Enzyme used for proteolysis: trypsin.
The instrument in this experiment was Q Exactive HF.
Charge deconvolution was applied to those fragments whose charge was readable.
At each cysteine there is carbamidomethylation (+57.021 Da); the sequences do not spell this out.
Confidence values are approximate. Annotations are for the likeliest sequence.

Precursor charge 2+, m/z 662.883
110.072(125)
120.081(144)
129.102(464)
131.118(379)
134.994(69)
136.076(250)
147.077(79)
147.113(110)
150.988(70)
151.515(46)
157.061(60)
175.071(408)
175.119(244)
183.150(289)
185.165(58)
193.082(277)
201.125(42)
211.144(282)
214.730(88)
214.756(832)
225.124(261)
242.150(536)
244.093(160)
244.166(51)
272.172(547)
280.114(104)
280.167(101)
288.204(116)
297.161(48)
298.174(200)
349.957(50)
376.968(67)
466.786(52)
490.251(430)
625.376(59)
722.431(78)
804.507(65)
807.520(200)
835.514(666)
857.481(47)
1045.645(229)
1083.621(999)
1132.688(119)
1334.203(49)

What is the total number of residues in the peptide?
Its length is 13 residues.

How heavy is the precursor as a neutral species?
(m/z − 1.00728) × 2 = 1323.751 Da.

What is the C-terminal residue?
Serine (S).

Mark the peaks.
175.071 is y2-H2O; 183.150 is internal PI-CO; 193.082 is y2; 201.125 is internal LS; 211.144 is internal PI; 225.124 is b2-NH3; 242.150 is b2; 280.114 is y3; 280.167 is internal PLS-H2O; 298.174 is internal PLS; 466.786 is b9²⁺; 490.251 is y5; 625.376 is b6; 722.431 is b7; 807.520 is a8; 835.514 is b8; 1045.645 is b10; 1083.621 is y11; 1132.688 is b11

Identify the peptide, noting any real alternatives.
IQGAVRPIPLSSS 99%

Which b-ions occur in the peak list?
b2, b6, b7, b8, b9, b10 and b11.

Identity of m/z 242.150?
Identity of m/z 242.150: b2 - the first 2 residues (IQ), charge 1+.

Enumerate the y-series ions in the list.
y2, y3, y5 and y11.

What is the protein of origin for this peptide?
Cleavage and polyadenylation specificity factor subunit 3-I (BRADI_1g01140v3, A0A0Q3GLS3), residues 756 to 768 (not unique: other genes encoding it, 1).